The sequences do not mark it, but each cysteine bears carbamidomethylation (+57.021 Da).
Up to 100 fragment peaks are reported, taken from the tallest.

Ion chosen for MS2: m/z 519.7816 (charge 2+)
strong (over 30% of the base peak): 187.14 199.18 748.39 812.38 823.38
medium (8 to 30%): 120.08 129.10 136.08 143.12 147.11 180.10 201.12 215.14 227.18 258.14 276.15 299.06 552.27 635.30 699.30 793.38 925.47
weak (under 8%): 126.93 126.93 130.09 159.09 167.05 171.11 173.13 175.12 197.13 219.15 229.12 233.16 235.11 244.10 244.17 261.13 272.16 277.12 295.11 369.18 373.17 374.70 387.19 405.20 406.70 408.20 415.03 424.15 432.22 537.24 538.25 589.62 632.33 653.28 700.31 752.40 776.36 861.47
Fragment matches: 147.11 y1, 276.15 y2, 405.20 y3, 552.27 y4, 699.30 y5, 812.38 y6, 406.70 y6 2+, 925.47 y7, 227.18 b2, 129.10 y1-H2O, 130.09 y1-NH3, 258.14 y2-H2O, 387.19 y3-H2O, 635.30 y5-CH4SO, 748.39 y6-CH4SO, 374.70 y6-CH4SO 2+, 861.47 y7-CH4SO, 199.18 a2, 261.13 int(LM[Oxidation]), 277.12 int(FE), 295.11 int(M[Oxidation]F), 408.20 int(LM[Oxidation]F), 424.15 int(M[Oxidation]FE), 537.24 int(LM[Oxidation]FE), 120.08 immonium F
Plausible peptides:
- LILM[Oxidation]FEEK (0.99)
Molecular formula: C48H79N9O14S; Theoretical neutral mass: 1037.5467 Da; Intensity explained: 62%; Bonds covered: 7 of 7; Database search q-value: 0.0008; Neutral mass: 1037.549 Da

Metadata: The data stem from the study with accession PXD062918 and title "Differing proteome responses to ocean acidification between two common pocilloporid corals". Source species: Stylophora pistillata. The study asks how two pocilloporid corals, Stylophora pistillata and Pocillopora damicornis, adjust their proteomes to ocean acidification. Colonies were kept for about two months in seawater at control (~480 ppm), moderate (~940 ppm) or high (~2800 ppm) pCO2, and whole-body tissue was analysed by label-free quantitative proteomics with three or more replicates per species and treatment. The digestion used trypsin. Tandem mass spectra were obtained by HCD.